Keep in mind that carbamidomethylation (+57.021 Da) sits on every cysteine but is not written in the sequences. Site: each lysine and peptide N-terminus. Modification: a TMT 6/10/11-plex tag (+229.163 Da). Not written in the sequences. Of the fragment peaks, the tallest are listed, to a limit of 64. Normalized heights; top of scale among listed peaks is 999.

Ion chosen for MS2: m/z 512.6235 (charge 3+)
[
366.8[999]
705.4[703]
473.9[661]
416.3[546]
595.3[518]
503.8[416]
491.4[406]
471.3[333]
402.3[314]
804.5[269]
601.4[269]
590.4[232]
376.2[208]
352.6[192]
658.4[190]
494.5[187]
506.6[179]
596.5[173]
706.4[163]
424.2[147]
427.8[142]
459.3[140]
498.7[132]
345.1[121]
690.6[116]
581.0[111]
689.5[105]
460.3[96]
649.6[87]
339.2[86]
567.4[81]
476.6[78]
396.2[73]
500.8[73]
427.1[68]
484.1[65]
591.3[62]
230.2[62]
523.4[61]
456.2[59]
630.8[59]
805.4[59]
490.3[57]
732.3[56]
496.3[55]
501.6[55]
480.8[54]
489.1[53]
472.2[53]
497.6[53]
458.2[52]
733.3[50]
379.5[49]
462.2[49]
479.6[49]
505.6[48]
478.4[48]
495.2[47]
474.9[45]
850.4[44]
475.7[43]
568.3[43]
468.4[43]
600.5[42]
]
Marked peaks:
* 345.1 = b1
* 366.8 = b4++
* 376.2 = y1
* 416.3 = b5++
* 458.2 = b2
* 471.3 = y6++
* 473.9 = b6++
* 491.4 = y2
* 506.6 = precursor-H2O+++
* 523.4 = b7++
* 567.4 = a3
* 581.0 = b8++
* 590.4 = y3
* 591.3 = y3 13C
* 595.3 = b3
* 705.4 = y4
* 706.4 = y4 13C
* 732.3 = b4
* 804.5 = y5
* 805.4 = y5 13C
Leading candidate: DLHHVDVDK
Confidence in the match: secure
Formula: C62[13C]8H112N16[15N]2O20; Bond coverage: 8 of 8; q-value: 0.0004; Source protein: Titin (Ttn, A2ASS6); Protein's organism: Mus musculus

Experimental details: The origin of the sample is Mus musculus. Peptides were produced with trypsin as the protease. Instrument: Orbitrap Fusion Lumos (fragmentation by CID). Fragments were measured at unit resolution, so match them within 0.5 m/z.